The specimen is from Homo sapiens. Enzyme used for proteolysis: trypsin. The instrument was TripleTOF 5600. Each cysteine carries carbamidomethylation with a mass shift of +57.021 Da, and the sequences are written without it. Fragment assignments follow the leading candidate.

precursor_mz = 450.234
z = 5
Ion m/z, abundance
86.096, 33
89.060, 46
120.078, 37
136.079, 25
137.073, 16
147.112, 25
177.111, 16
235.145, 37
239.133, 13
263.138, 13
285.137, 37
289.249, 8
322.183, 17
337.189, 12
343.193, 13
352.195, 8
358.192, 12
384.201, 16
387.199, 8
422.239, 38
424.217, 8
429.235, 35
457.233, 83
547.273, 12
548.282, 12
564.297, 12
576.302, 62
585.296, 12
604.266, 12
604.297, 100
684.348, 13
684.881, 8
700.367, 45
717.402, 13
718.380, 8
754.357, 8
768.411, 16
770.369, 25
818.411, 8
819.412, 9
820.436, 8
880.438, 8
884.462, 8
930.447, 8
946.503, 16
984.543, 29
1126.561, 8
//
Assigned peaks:
* 147.112 = y1
* 422.239 = y3
* 585.296 = y4
* 770.369 = y6
* 684.348 = y11(2+)
* 343.193 = b2
* 457.233 = b3
* 604.297 = b4
* 880.438 = b6
* 1126.561 = b8
* 700.367 = b5-17
* 429.235 = a3
* 576.302 = a4
* 235.145 = internal-YV-28
* 263.138 = internal-YV
* 352.195 = internal-HTL
* 384.201 = internal-VFH
* 86.096 = Imm-L/I
* 120.078 = Imm-F
Best match: RWNFIYVFHTLGQYFQK
Est. probability: 0.99
Runners-up: -
Mods: none
Chemical formula: C111H151N27O24
Calculated monoisotopic mass: 2246.1425 Da
Explained intensity: 60%
Species: Homo sapiens